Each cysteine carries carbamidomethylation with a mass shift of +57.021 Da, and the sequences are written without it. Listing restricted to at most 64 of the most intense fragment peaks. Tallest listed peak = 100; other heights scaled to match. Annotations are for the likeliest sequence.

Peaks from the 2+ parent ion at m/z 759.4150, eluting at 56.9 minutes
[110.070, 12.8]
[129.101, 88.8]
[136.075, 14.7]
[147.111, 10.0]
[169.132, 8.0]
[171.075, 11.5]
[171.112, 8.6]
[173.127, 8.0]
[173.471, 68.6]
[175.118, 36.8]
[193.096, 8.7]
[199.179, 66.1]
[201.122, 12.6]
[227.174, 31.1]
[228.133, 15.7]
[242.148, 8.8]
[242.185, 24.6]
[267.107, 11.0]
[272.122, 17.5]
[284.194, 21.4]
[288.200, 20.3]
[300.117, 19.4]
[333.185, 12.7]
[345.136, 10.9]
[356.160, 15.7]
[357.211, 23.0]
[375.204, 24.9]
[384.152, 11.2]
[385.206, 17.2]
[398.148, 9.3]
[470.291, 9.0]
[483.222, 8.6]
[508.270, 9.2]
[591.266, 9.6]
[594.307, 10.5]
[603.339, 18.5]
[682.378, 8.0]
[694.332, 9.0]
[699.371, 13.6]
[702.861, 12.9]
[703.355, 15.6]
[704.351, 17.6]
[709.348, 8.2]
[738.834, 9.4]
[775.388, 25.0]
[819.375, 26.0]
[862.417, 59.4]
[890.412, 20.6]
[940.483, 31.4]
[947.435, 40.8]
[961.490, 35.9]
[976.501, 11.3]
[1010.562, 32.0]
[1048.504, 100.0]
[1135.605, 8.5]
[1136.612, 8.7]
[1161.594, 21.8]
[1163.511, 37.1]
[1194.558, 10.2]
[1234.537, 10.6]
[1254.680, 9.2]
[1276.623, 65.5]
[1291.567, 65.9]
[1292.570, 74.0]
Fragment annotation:
175.118  y1 +R
603.339  y5
775.388  y7 +GD
862.417  y8 +S
961.490  y9 +V
1048.504  y10 +S
1161.594  y11 +L
1276.623  y12 +D
702.861  y13 2+ +K
242.185  b2 +LK
357.211  b3 +D
470.291  b4 +L
Candidate: LKDLSVSGDSLLDR (firm)
PTMs: none; Chemical formula: C64H112N18O24; Calculated monoisotopic mass: 1516.8097 Da; Intensity explained: 29%; Precursor neutral mass: 1516.815 Da
Likely co-fragmented peptide: ILGADTGADLEETGR (2+), giving b2 227.174, b3 284.194, y3 333.185, y5 591.266, y6 704.351, y7 819.375, y8 890.412, y9 947.435, y11 1163.511, y12 1234.537, y13 1291.567

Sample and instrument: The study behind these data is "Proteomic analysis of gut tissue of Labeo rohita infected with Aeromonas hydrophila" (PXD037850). Sample organism: Labeo rohita. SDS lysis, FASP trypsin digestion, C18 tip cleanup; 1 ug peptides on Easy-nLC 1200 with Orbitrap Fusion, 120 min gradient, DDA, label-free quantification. Sample conditions: material: intestine tissue; treatment: vehicle (PBS injection); time: 48 hours post infection. The protease here was trypsin. Acquisition details: instrument Orbitrap Fusion, fragmentation HCD.